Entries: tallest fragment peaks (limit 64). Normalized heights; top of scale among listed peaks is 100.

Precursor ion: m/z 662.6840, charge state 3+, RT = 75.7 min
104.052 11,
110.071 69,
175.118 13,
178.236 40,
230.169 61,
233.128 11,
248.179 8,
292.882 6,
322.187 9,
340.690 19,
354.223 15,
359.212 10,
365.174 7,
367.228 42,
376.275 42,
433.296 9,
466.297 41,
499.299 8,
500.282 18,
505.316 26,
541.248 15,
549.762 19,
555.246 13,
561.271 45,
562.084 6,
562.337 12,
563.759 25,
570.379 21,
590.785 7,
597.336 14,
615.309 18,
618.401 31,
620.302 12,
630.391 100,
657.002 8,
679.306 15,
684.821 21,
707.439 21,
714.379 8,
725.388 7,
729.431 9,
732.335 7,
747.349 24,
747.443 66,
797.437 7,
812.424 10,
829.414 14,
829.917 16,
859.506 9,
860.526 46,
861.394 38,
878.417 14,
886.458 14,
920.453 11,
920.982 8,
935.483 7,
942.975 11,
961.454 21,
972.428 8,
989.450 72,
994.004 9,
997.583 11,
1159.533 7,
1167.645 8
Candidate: [+229.1629]-ESDWNQHLELEK[+229.1629] [almost certain, 99%]
Elemental formula: C82[13C]8H138N20[15N]2O28; Theoretical neutral mass: 1985.0260 Da; Precursor mass error: +2.1 ppm; Intensity explained: 50%; Backbone bonds with an ion: 10 of 11; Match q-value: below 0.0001; Protein's organism: Felis catus; Measured neutral mass: 1985.030 Da
Peak labels: {"110.071": "imm(H)", "230.169": "intact tag", "359.212": "b1", "376.275": "y1", "499.299": "y6^2", "505.316": "y2", "555.246": "b7-NH3^2", "561.271": "b3", "563.759": "b7^2", "618.401": "y3", "620.302": "b8^2", "657.002": "prec-NH3^3", "684.821": "b9^2", "729.431": "y4-H2O", "747.349": "b4", "747.443": "y4", "860.526": "y5", "861.394": "b5", "961.454": "a6", "972.428": "b6-NH3", "989.450": "b6", "997.583": "y6"}

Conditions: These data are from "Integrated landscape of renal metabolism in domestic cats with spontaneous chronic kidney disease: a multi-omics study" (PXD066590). The sample material stems from Felis catus. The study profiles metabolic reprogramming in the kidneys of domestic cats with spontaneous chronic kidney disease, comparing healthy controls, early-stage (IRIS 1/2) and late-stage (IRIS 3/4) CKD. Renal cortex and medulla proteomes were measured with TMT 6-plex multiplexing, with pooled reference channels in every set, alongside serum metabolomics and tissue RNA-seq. Sample conditions: material: kidney cortex. enzyme=trypsin. Analysis was carried out on Orbitrap Fusion Lumos.